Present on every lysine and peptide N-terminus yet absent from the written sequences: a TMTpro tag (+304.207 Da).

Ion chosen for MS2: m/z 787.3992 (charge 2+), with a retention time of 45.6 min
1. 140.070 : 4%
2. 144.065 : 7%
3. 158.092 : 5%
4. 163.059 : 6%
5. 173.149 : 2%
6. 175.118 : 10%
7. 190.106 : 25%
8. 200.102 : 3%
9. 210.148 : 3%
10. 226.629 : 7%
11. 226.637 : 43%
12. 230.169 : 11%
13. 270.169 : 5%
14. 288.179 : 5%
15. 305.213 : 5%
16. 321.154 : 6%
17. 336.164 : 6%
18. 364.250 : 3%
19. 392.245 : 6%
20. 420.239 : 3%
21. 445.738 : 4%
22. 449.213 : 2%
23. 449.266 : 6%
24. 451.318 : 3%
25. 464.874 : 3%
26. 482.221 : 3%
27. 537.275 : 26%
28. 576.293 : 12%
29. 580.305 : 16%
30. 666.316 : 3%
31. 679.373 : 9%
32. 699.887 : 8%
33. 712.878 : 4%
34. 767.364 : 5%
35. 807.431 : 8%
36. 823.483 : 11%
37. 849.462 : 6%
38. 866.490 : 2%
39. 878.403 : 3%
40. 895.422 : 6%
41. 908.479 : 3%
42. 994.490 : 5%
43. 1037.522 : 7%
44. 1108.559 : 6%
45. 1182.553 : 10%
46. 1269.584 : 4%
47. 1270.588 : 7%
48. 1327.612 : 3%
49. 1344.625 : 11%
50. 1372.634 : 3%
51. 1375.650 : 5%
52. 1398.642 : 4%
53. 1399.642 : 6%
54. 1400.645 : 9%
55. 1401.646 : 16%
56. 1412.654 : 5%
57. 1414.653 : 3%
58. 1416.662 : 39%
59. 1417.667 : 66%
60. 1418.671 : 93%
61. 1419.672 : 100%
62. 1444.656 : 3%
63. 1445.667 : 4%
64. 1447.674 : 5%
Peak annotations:
mz,ion
175.118,y1+ +R
537.275,y4+ +AQY
666.316,y5+ +E
767.364,y6+ +T
895.422,y7+ +Q
994.490,y8+ +V
1182.553,y10+ +GM
392.245,b1+ +S
449.266,b2+ +G
580.305,b3+ +M
679.373,b4+ +V
807.431,b5+ +Q
908.479,b6+ +T
1037.522,b7+ +E
1108.559,b8+ +A
158.092,y1-NH3+
321.154,y2-NH3+
449.213,y3-NH3+
878.403,y7-NH3+
364.250,a1+
305.213,cleaved tag
Ranking:
* SGMVQTEAQYR - almost certain
Formula: C60[13C]7H109N17[15N]2O22S
Theoretical neutral mass: 1572.7891 Da
Precursor error: -3.3 ppm
Backbone bonds with an ion: 9 of 10
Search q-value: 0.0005
Organism: Mus musculus
Residues whose order the peaks leave open: Q9-Y10

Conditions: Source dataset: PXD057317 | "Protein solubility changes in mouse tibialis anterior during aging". The sample analysed here came from Mus musculus. Sample details: material: tibialis anterior muscle; fraction: 54. The digestion used trypsin. Instrument = Orbitrap Exploris 480; fragmentation = HCD.